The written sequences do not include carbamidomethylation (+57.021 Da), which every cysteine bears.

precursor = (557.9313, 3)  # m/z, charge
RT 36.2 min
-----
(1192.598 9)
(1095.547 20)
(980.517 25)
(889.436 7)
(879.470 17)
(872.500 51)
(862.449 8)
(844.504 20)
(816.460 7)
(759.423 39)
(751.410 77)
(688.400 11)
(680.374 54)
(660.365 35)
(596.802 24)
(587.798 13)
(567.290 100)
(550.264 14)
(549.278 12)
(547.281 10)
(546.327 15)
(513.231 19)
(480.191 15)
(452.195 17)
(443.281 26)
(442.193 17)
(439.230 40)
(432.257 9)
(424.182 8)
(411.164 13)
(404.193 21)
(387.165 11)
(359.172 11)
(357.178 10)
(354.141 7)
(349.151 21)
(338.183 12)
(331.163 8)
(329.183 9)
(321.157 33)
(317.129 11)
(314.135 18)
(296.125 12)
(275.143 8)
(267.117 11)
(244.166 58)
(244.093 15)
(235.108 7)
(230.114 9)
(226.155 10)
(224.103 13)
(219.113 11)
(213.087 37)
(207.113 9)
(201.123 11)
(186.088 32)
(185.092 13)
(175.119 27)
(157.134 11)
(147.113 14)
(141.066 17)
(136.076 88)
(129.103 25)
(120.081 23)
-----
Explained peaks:
y1 +R: 175.119
y2 +Y: 338.183
y3 +T: 439.230
y4 +Q: 567.290
y5 +I: 680.374
y6 +A: 751.410
y7 +Q: 879.470
y8 +T: 980.517
y9 +D: 1095.547
y10 +P: 1192.598
y10^2+: 596.802
b3 +GGA: 186.088
b4 +Y: 349.151
b5 +M: 480.191
y2-NH3: 321.157
y4-H2O: 549.278
y4-NH3: 550.264
y4-H2O^2+: 275.143
y7-NH3: 862.449
y10-H2O^2+: 587.798
a5: 452.195
int. PD-CO: 185.092
int. AY-CO: 207.113
int. PD: 213.087
int. TQ: 230.114
int. AY: 235.108
int. PDT-H2O: 296.125
int. PDT: 314.135
int. PDTQ: 442.193
int. PDTQA: 513.231
imm(Y): 136.076
What it could be:
* GGAYMPDTQAIQTYR, 99%
Chemical formula: C72H110N20O24S | Theoretical neutral mass: 1670.7723 Da | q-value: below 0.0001 | Source protein: 4-hydroxyphenylacetate 3-monooxygenase, oxygenase component (hpaB, A0A6L9JNE8) | Organism: Photorhabdus laumondii

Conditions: The sample was taken from Photorhabdus laumondii. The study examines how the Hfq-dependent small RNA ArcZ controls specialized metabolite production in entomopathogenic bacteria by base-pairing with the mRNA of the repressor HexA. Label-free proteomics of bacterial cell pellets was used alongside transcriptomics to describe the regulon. Digestion of the proteins employed trypsin. Instrument for these spectra: Q Exactive.